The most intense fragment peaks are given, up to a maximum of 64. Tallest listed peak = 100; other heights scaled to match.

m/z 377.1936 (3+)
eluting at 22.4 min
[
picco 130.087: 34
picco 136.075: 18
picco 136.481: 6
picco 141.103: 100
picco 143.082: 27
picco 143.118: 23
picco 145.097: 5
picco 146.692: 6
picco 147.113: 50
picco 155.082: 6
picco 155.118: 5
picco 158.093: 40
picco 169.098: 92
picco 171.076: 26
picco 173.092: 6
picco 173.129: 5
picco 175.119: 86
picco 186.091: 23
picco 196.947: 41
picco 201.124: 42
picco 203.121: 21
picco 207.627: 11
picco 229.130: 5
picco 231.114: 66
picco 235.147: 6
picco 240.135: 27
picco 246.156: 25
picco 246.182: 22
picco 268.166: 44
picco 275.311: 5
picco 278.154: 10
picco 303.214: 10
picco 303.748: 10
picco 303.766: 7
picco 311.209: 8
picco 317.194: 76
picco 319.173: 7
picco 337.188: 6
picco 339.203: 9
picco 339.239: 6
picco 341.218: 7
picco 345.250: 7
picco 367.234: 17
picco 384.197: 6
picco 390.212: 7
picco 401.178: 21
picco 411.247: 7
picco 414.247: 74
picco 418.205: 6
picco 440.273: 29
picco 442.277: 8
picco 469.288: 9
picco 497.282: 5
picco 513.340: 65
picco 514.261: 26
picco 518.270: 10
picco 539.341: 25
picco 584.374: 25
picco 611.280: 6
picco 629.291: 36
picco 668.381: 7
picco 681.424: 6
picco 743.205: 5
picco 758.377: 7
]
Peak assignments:
mz,ion
175.119,y1
246.156,y2
317.194,y3
414.247,y4
207.627,y4++
514.261,b4
629.291,b5
158.093,y1-NH3
229.130,y2-NH3
611.280,b5-H2O
201.124,a2
240.135,internal-PAA
401.178,internal-RED
Proposed peptide: DLREDSPAAR
Estimated probability: 0.99
Molecular formula: C45H76N16O18 | Error: +5.9 ppm | Intensity explained: 33% | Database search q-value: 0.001 | From protein: Periaxin (PRX, A0A3Q2I4C1) | Taxon: Equus caballus

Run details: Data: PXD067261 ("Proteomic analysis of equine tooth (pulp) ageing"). Sample source (organism): Equus caballus. Label-free proteomics of horse cheek tooth dental pulp to characterise protein changes with ageing and dental disease. Teeth came from mature adult, old healthy and diseased (apical infection) horses, with old healthy teeth as age-matched controls for disease. nanoLC C18 90-min gradient, Q Exactive HF data-dependent top-16 HCD, label-free quantification. Conditions of this sample: material: dental pulp of cheek tooth; extract: guanidine hydrochloride extract. The sample was digested using trypsin. The instrument in this experiment was Q Exactive HF.